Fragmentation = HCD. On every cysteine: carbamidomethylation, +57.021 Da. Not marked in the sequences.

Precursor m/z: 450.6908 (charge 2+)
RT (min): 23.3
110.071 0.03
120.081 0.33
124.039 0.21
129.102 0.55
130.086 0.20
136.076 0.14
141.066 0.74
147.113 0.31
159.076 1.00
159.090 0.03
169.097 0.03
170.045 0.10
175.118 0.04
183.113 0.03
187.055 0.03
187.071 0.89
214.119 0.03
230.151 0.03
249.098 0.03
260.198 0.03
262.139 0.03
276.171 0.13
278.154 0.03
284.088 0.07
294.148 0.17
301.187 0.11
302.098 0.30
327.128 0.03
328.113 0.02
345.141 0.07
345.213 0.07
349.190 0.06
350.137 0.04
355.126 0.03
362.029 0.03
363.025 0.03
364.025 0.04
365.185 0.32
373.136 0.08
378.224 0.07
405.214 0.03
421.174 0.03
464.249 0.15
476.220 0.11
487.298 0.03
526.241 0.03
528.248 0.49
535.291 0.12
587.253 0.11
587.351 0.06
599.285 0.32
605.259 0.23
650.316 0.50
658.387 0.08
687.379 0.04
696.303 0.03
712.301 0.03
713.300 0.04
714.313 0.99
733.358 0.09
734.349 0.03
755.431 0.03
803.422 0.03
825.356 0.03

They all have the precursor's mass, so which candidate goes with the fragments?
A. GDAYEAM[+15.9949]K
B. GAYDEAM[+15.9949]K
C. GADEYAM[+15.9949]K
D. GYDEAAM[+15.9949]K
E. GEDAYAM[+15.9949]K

Answer: E

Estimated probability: 99%
Identified fragments: 147.113: y(1), 294.148: y(2), 365.185: y(3), 528.248: y(4), 599.285: y(5), 714.313: y(6), 187.071: b(2), 302.098: b(3), 373.136: b(4), 129.102: y(1)-H2O, 130.086: y(1)-NH3, 230.151: y(2)-CH4SO, 301.187: y(3)-CH4SO, 464.249: y(4)-CH4SO, 535.291: y(5)-CH4SO, 650.316: y(6)-CH4SO, 696.303: y(6)-H2O, 284.088: b(3)-H2O, 355.126: b(4)-H2O, 159.076: a(2), 345.141: a(4), 350.137: int(DAY), 421.174: int(DAYA), 136.076: immonium Y